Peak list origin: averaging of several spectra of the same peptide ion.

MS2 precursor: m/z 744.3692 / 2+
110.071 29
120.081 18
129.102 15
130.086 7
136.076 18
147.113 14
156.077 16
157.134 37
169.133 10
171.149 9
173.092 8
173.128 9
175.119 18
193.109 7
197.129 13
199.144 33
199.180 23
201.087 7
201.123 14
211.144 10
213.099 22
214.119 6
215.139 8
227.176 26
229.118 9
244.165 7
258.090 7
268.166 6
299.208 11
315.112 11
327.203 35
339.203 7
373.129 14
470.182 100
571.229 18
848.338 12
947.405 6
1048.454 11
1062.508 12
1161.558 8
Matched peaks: immonium H (110.071), immonium Y (136.076), y1 (156.077), a2 (157.134), internal TV-CO (173.128), internal IT-H2O (197.129), internal TV (201.123), y2 (213.099), internal VN (214.119), internal IT (215.139), internal PC(+57.02) (258.090), a4 (299.208), internal PC(+57.02)G (315.112), b4 (327.203), y3 (373.129), y4 (470.182), y5 (571.229), y7 (848.338), y8 (947.405), y9 (1048.454)
Best hit: ALAAITVNYTPC(+57.02)GH (confident, 99%)
Modifications: carbamidomethylation on C12
Molecular formula: C65H102N18O20S
Protein's organism: Escherichia coli
Residues whose order the peaks leave open: A1-A4, N8-Y9

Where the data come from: The sample material stems from Escherichia coli. The peptide ions were fragmented by HCD.